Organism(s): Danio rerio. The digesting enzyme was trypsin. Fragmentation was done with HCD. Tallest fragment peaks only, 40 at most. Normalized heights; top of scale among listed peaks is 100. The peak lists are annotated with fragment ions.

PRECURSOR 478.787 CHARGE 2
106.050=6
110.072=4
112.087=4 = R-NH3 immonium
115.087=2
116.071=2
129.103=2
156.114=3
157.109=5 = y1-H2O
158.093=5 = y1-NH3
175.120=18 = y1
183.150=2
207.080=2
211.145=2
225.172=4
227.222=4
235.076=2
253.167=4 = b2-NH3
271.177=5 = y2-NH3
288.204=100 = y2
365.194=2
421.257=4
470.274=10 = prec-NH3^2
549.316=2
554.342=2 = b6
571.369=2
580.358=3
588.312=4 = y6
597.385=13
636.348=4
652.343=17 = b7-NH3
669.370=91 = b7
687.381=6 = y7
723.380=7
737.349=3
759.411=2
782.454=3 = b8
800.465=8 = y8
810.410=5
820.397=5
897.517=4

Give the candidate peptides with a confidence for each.
1. RLVAGGDLR, probability 99%

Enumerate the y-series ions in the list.
y1, y2, y6, y7 and y8.

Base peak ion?
m/z 288.204 is labelled y2, which refers to the last 2 residues (LR), charge 1+.

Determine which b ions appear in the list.
b6, b7 and b8.